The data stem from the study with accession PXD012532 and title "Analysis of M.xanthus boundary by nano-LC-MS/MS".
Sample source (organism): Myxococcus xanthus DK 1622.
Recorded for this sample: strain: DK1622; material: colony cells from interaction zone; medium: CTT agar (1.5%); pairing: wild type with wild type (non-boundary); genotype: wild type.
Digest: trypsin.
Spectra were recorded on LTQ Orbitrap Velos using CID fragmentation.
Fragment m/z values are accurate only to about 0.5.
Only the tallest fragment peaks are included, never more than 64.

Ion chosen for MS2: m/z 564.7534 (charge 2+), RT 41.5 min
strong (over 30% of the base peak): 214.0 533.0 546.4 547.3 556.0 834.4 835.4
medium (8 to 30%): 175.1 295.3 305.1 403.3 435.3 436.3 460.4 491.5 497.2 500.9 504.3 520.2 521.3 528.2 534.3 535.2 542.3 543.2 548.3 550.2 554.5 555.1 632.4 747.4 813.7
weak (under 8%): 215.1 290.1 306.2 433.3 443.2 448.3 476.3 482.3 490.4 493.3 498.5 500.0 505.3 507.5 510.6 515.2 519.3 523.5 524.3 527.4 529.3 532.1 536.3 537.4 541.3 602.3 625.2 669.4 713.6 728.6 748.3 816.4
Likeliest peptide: FM(+15.99)SDQTLDR [very high]
Modifications: oxidation on M2
Formula: C46H73N13O18S
Monoisotopic mass: 1127.4917 Da
Mass error: +0.5 ppm
Explained intensity: 35%
Cleavages seen: 8 of 8
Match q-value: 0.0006
Neutral mass: 1127.492 Da
Peak assignments: 175.1 (y(1) +R); 290.1 (y(2) +D); 403.3 (y(3) +L); 504.3 (y(4) +T); 632.4 (y(5) +Q); 747.4 (y(6) +D); 834.4 (y(7) +S); 491.5 (y(8)++ +M(+15.99)); 295.3 (b(2) +FM(+15.99)); 497.2 (b(4) +SD); 625.2 (b(5) +Q); 816.4 (y(7)-H2O); 556.0 (parent-H2O++); 505.3 (y(4) isotope); 835.4 (y(7) isotope)